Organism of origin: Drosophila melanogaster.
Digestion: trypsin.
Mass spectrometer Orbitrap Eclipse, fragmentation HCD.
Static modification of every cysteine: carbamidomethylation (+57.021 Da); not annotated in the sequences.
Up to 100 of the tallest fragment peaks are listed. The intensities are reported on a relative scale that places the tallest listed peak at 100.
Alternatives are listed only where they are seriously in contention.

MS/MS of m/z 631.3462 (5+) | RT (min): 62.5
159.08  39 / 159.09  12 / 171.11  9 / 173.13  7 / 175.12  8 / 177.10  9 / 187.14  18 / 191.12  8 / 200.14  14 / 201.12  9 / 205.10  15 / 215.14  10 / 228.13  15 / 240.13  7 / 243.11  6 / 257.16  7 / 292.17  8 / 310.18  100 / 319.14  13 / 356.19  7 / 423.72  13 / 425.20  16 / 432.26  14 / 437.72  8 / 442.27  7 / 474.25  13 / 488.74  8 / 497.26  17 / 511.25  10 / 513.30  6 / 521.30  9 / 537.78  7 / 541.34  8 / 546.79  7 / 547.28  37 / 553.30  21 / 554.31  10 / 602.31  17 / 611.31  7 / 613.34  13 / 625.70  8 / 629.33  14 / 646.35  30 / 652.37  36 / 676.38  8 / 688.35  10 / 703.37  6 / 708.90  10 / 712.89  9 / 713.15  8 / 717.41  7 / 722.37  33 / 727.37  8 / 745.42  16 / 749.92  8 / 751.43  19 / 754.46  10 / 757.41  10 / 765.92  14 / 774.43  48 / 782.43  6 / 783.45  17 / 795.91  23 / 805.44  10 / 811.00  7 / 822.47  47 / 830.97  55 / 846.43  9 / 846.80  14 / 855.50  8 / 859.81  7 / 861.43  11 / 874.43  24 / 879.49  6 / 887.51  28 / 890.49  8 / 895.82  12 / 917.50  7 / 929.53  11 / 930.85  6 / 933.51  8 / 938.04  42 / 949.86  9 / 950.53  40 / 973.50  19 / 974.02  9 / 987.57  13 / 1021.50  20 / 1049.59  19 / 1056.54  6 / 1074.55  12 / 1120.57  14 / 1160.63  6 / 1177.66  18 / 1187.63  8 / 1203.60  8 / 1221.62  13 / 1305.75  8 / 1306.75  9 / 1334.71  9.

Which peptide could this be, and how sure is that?
SAFGNVNRWFVTILNQKQVQAVVKDYK (confidence 0.99)

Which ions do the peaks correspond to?
159.08 (b2); 159.09 (W immonium); 171.11 (int. AV); 173.13 (int. VT-28); 177.10 (int. FG-28); 187.14 (int. TI-28); 200.14 (int. LN-28); 201.12 (int. VT); 205.10 (int. FG); 215.14 (int. TI); 228.13 (int. LN); 243.11 (int. NQ); 257.16 (int. QK); 292.17 (y2-18); 310.18 (y2); 319.14 (int. FGN); 356.19 (int. LNQ); 425.20 (y3); 442.27 (int. TILN); 553.30 (y4); 625.70 (y16(3+)); 652.37 (y5); 708.90 (y12-17(2+)); 717.41 (y12(2+)); 751.43 (y6); 765.92 (y13-17(2+)); 774.43 (y13(2+)); 805.44 (y7-17); 822.47 (y7); 830.97 (y14(2+)); 859.81 (y21(3+)); 887.51 (y15(2+)); 929.53 (y16-17(2+)); 930.85 (y23(3+)); 933.51 (y8-17); 938.04 (y16(2+)); 949.86 (y24(3+)); 950.53 (y8); 987.57 (y17(2+)); 1049.59 (y9); 1160.63 (y10-17); 1177.66 (y10); 1305.75 (y11); 1306.75 (y11 13C)
Further peaks fit a co-eluting peptide: LAGEIVNKTLKAVIGLCVVDASVR, 4+, precursor 632.12. Ions: 175.12 (y1); 432.26 (y4); 547.28 (y5); 646.35 (y6); 745.42 (y7)